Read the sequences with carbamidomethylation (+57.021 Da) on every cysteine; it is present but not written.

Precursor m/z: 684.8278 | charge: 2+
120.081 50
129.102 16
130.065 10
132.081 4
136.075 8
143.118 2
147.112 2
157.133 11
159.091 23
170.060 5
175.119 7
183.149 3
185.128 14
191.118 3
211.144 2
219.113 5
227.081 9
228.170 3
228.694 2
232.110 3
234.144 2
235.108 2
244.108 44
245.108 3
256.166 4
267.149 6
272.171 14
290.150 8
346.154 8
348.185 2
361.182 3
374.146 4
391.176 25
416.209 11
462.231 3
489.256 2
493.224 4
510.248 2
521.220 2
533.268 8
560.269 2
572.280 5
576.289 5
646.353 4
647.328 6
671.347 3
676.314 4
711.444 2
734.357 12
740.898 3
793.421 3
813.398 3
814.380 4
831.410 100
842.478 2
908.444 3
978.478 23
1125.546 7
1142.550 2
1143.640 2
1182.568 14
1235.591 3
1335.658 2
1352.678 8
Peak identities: 175.119: y1 +R | 489.256: y4 +AGW | 576.289: y5 +S | 647.328: y6 +A | 734.357: y7 +S | 831.410: y8 +P | 416.209: y8^2 | 978.478: y9 +F | 1125.546: y10 +F | 1182.568: y11 +G | 244.108: b2 +WG | 391.176: b3 +F | 813.398: y8-H2O | 814.380: y8-NH3 | 676.314: precursor-NH3^2 | 120.081: imm. F | 159.091: imm. W
Candidate sequences:
- WGFFPSASAGWR 99%
Modifications: none | Elemental formula: C67H85N17O15 | Matched intensity: 61% | Backbone bonds with an ion: 9 of 11 | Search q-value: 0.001 | Order not shown by the fragments: A9-W11
Apparently also in the isolation window: LAAFAVKPLSFDFLANNSK [z=3] - 147.112: y1 | 185.128: b2 | 234.144: y2 | 256.166: b3 | 348.185: y3 | 462.231: y4 | 533.268: y5 | 646.353: y6 | 793.421: y7 | 908.444: y8 | 1142.550: y10 | 1352.678: y12

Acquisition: The peptides result from digestion with trypsin. Spectra from Q Exactive HF, fragmentation method HCD.